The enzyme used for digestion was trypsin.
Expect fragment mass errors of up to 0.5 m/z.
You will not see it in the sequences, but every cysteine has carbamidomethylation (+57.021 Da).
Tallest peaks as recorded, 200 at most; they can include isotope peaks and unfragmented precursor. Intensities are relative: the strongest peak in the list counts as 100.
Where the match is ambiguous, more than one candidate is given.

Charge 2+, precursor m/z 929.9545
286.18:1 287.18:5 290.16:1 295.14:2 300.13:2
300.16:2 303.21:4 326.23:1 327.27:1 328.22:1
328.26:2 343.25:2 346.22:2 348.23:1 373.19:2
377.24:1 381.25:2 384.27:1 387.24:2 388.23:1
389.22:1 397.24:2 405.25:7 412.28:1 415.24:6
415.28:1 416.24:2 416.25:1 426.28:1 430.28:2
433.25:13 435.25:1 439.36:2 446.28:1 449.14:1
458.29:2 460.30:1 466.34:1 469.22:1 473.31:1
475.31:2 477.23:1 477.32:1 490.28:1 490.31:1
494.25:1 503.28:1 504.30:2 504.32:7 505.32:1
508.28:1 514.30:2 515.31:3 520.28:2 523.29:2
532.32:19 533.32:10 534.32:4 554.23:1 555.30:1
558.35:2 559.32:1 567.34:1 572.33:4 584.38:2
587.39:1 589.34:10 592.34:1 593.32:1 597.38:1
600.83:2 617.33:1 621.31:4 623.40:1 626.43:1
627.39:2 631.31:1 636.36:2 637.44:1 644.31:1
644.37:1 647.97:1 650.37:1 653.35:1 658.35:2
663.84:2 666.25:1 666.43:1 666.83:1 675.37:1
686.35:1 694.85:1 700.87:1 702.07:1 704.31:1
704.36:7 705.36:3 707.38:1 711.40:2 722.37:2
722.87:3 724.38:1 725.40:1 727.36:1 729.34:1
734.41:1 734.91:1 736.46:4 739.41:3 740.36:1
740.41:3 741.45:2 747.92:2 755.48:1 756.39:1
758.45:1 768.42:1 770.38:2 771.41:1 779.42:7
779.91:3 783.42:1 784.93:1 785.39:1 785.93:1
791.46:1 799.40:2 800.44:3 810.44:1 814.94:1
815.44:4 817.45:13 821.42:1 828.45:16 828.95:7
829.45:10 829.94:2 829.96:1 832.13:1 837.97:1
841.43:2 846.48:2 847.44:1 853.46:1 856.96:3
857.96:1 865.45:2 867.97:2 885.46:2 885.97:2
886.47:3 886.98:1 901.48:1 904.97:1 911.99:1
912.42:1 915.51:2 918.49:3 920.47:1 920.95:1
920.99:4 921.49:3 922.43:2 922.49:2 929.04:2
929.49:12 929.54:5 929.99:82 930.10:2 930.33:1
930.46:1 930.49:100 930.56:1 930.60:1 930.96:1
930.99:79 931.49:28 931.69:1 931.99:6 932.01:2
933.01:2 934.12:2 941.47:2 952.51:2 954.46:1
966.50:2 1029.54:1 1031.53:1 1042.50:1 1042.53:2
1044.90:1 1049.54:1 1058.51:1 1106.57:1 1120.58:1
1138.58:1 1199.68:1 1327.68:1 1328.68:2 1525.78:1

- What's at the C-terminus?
  Alanine, A.

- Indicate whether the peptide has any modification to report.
  No, none.

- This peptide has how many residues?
  A total of 19 residues.

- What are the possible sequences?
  {"SPTFVGDLTMAHEGIVGGA": "near certain, 99%"}

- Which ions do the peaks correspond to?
  286.18 -> b3 | 303.21 -> y4 | 405.25 -> a4 | 415.24 -> b4-H2O | 416.24 -> y5 | 433.25 -> b4 | 473.31 -> y6 | 504.32 -> a5 | 514.30 -> b5-H2O | 532.32 -> b5 | 584.38 -> y7-H2O | 589.34 -> b6 | 686.35 -> b7-H2O | 704.36 -> b7 | 705.36 -> b7 M+1 | 739.41 -> y8 | 740.36 -> y8 M+1 | 799.40 -> b8-H2O | 810.44 -> y9 | 817.45 -> b8 | 828.45 -> b16++ | 886.47 -> y18++ | 918.49 -> b9 | 920.99 -> prec-H2O++ | 941.47 -> y10 | 1031.53 -> b10-H2O | 1042.53 -> y11 | 1049.54 -> b10 | 1120.58 -> b11 | 1327.68 -> y14

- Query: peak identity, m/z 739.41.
  Peak m/z 739.41 -> y8: the last 8 residues (HEGIVGGA), charge 1+.

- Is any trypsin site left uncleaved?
  No site was missed.

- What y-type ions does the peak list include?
  y4, y5, y6, y8, y9, y10, y11, y14 and y18.

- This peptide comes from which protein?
  Non-selective voltage-gated ion channel 1 (POR1, P04840), residues 133 to 151.